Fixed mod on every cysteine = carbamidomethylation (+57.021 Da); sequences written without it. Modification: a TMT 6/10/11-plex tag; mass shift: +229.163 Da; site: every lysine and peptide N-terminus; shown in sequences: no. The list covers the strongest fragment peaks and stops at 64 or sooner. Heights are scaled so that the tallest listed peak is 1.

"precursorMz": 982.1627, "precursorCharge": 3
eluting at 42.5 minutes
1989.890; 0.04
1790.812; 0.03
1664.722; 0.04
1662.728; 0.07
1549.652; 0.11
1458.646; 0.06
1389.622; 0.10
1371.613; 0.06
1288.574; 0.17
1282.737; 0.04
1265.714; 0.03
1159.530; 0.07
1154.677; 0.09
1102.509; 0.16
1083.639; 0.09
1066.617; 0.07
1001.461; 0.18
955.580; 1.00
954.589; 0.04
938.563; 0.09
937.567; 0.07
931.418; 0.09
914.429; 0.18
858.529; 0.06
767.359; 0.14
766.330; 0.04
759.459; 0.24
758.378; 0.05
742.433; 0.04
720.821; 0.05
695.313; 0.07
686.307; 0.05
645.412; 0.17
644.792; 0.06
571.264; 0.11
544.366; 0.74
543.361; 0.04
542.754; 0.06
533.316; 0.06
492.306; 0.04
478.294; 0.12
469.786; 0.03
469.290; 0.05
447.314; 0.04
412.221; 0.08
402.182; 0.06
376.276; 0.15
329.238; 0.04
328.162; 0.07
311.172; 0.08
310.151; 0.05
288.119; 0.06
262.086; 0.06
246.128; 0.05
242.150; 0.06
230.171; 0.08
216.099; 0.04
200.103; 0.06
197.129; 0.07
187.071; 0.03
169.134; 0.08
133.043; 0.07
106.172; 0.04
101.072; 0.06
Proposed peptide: VYCDFSTGETCIQAQPVNTPAK
Confidence: high
Modified residues: only the fixed ones; Formula: C122[13C]8H204N30[15N]2O41S2; Monoisotopic mass: 2943.4512 Da; Bond coverage: 20 of 21; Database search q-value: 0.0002; Organism: Rattus norvegicus; Observed mass: 2943.466 Da
Assigned peaks: {"101.072": "Imm-Q", "133.043": "Imm-C(cam)", "169.134": "internal PV-CO", "187.071": "internal GE", "197.129": "internal PV", "200.103": "internal QA", "216.099": "internal NT", "230.171": "tag ion", "242.150": "internal IQ", "262.086": "internal TC", "288.119": "internal TGE", "311.172": "internal PVN", "328.162": "internal QAQ", "329.238": "b1", "376.276": "y1", "402.182": "internal CIQ", "412.221": "internal PVNT", "447.314": "y2", "469.290": "y7-H2O^2", "478.294": "y7^2", "492.306": "b2", "533.316": "y8-H2O^2", "544.366": "y3", "645.412": "y4", "742.433": "y5-NH3", "759.459": "y5", "767.359": "b4", "858.529": "y6", "914.429": "b5", "937.567": "y7-H2O", "955.580": "y7", "1001.461": "b6", "1066.617": "y8-NH3", "1083.639": "y8", "1102.509": "b7", "1154.677": "y9", "1159.530": "b8", "1265.714": "y10-NH3", "1282.737": "y10", "1288.574": "b9", "1371.613": "b10-H2O", "1389.622": "b10", "1549.652": "b11", "1662.728": "b12", "1989.890": "b15"}

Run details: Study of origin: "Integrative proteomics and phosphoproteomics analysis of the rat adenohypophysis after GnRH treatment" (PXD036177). organism=Rattus norvegicus. Experimental condition: material: adenohypophysis; multiplexed conditions: negative control and GnRH (gonadorelin) treated. Proteolysis: trypsin. Instrument: Q Exactive HF (fragmentation by HCD).